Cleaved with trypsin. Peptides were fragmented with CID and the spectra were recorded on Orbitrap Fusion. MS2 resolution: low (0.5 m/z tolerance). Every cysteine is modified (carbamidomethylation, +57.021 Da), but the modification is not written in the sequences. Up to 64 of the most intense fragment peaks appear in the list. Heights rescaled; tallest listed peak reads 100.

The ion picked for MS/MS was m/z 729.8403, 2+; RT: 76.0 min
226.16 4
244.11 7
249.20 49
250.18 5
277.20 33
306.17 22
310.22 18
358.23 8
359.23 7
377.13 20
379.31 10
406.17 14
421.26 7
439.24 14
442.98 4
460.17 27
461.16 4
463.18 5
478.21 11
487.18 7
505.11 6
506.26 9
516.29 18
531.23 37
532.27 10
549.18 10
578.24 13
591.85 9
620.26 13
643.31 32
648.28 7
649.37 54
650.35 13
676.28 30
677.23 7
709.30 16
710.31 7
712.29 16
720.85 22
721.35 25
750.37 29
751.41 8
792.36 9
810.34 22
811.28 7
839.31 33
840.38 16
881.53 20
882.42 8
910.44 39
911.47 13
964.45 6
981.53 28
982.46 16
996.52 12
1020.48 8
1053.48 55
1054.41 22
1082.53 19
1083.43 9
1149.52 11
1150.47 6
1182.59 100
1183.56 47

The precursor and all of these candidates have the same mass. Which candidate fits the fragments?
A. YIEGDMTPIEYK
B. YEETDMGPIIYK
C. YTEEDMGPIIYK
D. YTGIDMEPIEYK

A fits best. Matched b and y ions by option: 18 for A, 3 for B, 3 for C and 7 for D.

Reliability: 99%
Marked peaks: 249.20 a2, 277.20 b2, 310.22 y2, 406.17 b3, 421.26 y3-H2O, 439.24 y3, 463.18 b4, 578.24 b5, 591.85 y10++, 648.28 y11++, 649.37 y5, 650.35 y5 13C, 709.30 b6, 710.31 b6 13C, 720.85 precursor-H2O++, 750.37 y6, 751.41 y6 13C, 792.36 b7-H2O, 810.34 b7, 811.28 b7 13C, 881.53 y7, 882.42 y7 13C, 996.52 y8, 1020.48 b9, 1053.48 y9, 1054.41 y9 13C, 1149.52 b10, 1150.47 b10 13C, 1182.59 y10, 1183.56 y10 13C